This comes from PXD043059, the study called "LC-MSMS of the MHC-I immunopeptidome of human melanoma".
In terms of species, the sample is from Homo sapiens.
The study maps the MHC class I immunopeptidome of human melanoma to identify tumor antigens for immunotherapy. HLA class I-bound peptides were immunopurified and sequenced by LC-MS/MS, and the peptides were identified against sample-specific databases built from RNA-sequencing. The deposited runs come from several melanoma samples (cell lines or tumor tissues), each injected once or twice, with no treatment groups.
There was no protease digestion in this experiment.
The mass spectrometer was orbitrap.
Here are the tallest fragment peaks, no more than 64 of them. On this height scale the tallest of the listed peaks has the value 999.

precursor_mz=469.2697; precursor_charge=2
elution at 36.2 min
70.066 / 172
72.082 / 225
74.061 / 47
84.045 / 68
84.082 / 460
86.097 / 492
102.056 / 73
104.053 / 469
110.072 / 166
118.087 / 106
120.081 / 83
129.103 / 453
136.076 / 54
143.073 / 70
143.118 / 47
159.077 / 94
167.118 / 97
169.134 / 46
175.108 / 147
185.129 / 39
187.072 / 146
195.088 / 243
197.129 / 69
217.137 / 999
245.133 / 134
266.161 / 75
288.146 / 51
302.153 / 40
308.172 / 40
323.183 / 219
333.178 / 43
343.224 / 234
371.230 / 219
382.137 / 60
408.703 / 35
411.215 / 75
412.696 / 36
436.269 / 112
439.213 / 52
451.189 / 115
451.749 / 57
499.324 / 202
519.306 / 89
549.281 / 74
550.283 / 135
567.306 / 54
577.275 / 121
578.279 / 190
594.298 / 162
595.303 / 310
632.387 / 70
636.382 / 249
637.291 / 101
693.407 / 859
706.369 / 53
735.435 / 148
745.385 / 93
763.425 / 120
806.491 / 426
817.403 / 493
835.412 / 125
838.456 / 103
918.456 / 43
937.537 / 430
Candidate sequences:
  MLGHKPVGV	0.99
Elemental formula: C42H72N12O10S
Theoretical neutral mass: 936.5215 Da
Mass error: +3.6 ppm
Intensity explained: 65%
Precursor neutral mass: 936.525 Da
Identified fragments:
m/z 217.14: a2+
m/z 693.41: y7+
m/z 86.10: immonium L/I
m/z 104.05: immonium M
m/z 84.08: immonium K-NH3
m/z 937.54: p+
m/z 806.49: y8+
m/z 636.38: y6+
m/z 195.09: int. GH
m/z 72.08: immonium V
m/z 371.23: y4+
m/z 323.18: int. GHK
m/z 499.32: y5+
m/z 70.07: immonium P
m/z 110.07: immonium H
m/z 735.44: a7+
m/z 175.11: y2+
m/z 550.28: b5-NH3+
m/z 245.13: b2+
m/z 763.43: b7+
m/z 436.27: int. LGHK
m/z 118.09: y1+
m/z 411.22: a4+
m/z 266.16: int. HK
m/z 197.13: int. PV
m/z 567.31: b5+
m/z 439.21: b4+
m/z 169.13: int. PV-CO
m/z 302.15: b3+
m/z 308.17: int. LGH